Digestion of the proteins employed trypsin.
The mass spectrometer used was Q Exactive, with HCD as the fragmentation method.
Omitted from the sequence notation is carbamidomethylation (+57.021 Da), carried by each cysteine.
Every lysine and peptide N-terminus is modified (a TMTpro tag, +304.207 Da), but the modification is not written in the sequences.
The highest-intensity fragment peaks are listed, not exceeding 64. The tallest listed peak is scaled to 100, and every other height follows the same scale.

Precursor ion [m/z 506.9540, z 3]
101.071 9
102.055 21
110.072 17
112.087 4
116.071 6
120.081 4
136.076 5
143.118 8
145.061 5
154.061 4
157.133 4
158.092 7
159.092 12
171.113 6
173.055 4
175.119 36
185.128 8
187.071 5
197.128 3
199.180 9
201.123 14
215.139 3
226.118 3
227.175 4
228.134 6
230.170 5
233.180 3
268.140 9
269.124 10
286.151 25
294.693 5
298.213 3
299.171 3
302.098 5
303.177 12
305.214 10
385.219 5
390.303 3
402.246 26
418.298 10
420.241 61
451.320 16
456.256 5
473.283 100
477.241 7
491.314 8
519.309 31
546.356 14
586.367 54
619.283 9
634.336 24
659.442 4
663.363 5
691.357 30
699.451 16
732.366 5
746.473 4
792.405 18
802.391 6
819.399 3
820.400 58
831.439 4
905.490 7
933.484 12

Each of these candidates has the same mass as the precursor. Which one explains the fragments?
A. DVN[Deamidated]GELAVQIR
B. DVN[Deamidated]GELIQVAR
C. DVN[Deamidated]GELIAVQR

Chosen: C (DVN[Deamidated]GELIAVQR).

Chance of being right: 99%
Peak assignments: 473.283: y4; 420.241: b1; 820.400: b5; 586.367: y5; 175.119: y1; 519.309: b2; 691.357: b4; 402.246: y3; 286.151: y2-NH3; 634.336: b3; 102.055: E immonium; 792.405: a5; 699.451: y6; 933.484: b6; 303.177: y2; 305.214: cleaved tag; 199.180: int(LI-CO); 101.071: Q immonium; 143.118: int(AV-CO); 185.128: int(IA); 491.314: a2; 158.092: y1-NH3; 905.490: a6; 228.134: int(VQ); 802.391: b5-H2O; 171.113: int(AV); 302.098: int(N[Deamidated]GE); 385.219: y3-NH3; 663.363: a4; 187.071: int(GE); 145.061: int(N[Deamidated]G-CO); 456.256: y4-NH3; 157.133: int(IA-CO); 227.175: int(LI); 173.055: int(N[Deamidated]G); 112.087: R-NH3 immonium; 299.171: int(AVQ); 298.213: int(LIA)